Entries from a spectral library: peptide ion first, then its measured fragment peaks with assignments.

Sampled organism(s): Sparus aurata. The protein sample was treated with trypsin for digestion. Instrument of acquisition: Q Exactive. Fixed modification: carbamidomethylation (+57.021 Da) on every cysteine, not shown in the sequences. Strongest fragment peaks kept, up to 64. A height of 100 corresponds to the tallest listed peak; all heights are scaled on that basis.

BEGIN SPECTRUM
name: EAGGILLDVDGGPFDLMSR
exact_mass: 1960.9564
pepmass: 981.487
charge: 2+
m/z, Relative intensity, annotation
136.074, 7, 
143.116, 5, internal GI-CO
147.111, 5, 
155.079, 4, internal GP
171.112, 4, internal GI
175.118, 14, y1
183.075, 7, b2-H2O
199.179, 8, internal IL-CO
200.138, 6, 
201.086, 5, b2
201.122, 6, internal LD-CO
212.102, 9, internal GGP
227.174, 9, internal IL
228.133, 14, internal GGI
229.117, 5, internal LD
240.096, 8, b3-H2O
240.132, 3, 
243.133, 5, 
252.096, 4, 
262.149, 11, y2
269.123, 10, 
269.147, 6, 
271.175, 13, 
297.118, 24, b4-H2O
299.170, 13, internal AGGI
314.168, 4, 
315.128, 27, b4
341.216, 9, internal GGIL
342.200, 9, internal LLD
357.175, 4, 
367.232, 4, 
382.206, 39, 
383.189, 13, 
384.258, 4, 
393.189, 12, y3
400.217, 32, a5
410.201, 40, b5-H2O
412.253, 10, 
428.212, 32, b5
496.273, 12, 
506.273, 43, y4
513.300, 16, a6
523.284, 18, b6-H2O
541.295, 20, b6
621.298, 7, y5
626.385, 5, a7
636.367, 4, b7-H2O
654.377, 5, b7
769.409, 4, b8
865.418, 20, y7
922.439, 16, y8
979.461, 94, y9
1051.530, 5, 
1094.487, 66, y10
1177.629, 6, 
1193.555, 49, y11
1290.570, 4, y12-H2O
1290.700, 3, 
1291.565, 5, y12-NH3
1308.582, 100, y12
1361.693, 14, 
1403.652, 3, y13-H2O
1421.664, 68, y13
1534.748, 53, y14
END SPECTRUM
Assignment confidence: 0.99

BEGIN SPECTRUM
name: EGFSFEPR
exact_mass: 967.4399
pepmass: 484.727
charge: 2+
m/z, Relative intensity, annotation
70.065, 27, P immonium
72.081, 62, 
74.060, 5, 
84.044, 9, E-H2O immonium
84.081, 14, 
86.096, 100, 
87.055, 3, 
88.039, 3, 
101.071, 3, 
102.055, 9, a1
104.053, 11, 
110.071, 9, 
120.080, 50, F immonium
127.086, 24, 
129.101, 14, 
130.085, 9, 
136.075, 7, 
140.070, 3, 
141.101, 3, 
143.117, 3, 
147.112, 14, 
155.080, 50, 
155.117, 3, 
158.091, 3, y1-NH3
159.091, 7, 
169.060, 5, b2-H2O
169.096, 3, 
171.075, 3, 
173.127, 4, 
175.118, 16, y1
185.091, 3, 
185.164, 5, 
187.070, 3, b2
201.122, 3, 
207.111, 8, 
227.137, 4, 
228.133, 4, 
235.106, 4, 
240.169, 5, 
255.143, 3, y2-NH3
260.195, 6, 
268.163, 3, 
272.170, 22, y2
288.201, 3, 
309.154, 3, y5-H2O^2+
327.164, 4, 
350.221, 7, 
401.211, 5, y3
420.217, 5, 
422.237, 4, 
425.259, 4, 
440.248, 3, 
477.238, 30, 
496.296, 5, 
548.279, 8, y4
551.254, 4, 
576.306, 8, 
627.335, 4, 
635.310, 9, y5
651.317, 3, 
664.336, 6, 
699.434, 15, 
741.376, 5, 
763.404, 6, 
END SPECTRUM
Assignment confidence: 0.99